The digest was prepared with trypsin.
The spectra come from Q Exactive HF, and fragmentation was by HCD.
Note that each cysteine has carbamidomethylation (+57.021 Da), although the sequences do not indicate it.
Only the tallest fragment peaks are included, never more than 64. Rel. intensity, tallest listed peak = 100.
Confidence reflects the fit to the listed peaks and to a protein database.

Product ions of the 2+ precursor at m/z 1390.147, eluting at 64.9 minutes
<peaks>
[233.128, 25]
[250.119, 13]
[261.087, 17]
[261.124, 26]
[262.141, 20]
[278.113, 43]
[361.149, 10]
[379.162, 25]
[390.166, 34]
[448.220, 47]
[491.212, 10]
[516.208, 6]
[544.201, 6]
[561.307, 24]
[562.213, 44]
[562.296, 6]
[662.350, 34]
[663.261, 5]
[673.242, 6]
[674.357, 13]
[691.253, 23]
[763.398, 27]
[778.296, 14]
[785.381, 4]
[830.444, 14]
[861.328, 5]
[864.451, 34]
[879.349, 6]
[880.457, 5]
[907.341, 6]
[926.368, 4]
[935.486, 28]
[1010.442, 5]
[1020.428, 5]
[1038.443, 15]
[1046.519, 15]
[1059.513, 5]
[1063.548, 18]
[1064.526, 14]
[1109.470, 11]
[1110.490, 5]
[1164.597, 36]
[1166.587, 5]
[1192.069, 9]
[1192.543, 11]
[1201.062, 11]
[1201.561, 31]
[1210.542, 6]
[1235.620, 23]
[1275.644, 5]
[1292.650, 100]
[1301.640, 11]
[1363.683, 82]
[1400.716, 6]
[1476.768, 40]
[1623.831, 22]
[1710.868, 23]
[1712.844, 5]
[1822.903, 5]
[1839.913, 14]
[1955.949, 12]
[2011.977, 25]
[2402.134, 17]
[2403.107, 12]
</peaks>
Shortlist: unknown